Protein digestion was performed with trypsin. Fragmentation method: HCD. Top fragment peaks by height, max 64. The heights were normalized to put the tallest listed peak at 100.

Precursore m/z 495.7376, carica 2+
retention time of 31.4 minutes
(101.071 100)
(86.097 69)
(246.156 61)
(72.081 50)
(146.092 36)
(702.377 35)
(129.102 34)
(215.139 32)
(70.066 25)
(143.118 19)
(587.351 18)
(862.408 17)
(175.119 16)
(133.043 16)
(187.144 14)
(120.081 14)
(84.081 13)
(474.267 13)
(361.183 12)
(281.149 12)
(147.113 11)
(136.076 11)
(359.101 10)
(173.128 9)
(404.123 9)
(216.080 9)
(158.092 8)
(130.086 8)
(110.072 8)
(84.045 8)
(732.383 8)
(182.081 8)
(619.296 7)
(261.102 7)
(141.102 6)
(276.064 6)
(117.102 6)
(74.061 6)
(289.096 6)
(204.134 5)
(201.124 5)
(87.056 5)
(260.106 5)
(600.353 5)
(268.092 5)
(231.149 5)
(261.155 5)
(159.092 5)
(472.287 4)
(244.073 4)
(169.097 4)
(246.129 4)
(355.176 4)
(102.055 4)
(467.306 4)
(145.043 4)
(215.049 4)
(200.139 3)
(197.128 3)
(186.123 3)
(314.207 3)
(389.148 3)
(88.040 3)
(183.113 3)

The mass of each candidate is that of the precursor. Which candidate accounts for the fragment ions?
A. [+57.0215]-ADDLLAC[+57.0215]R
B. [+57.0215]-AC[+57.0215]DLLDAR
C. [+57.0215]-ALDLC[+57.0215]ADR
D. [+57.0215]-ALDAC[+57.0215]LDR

B - [+57.0215]-AC[+57.0215]DLLDAR. Matched b and y ions: 2 for A, 9 for B, 3 for C and 2 for D.

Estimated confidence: 90%
Peak identities: a1 at 101.07; L/I immonium at 86.10; y2 at 246.16; y6 at 702.38; y5 at 587.35; y7 at 862.41; y1 at 175.12; C(cam) immonium at 133.04; y4 at 474.27; y3 at 361.18; b3 at 404.12; y1-NH3 at 158.09; a2 at 261.10; int. C[+57.0215]D at 276.06; b2 at 289.10; int. C[+57.0215]DL at 389.15; D immonium at 88.04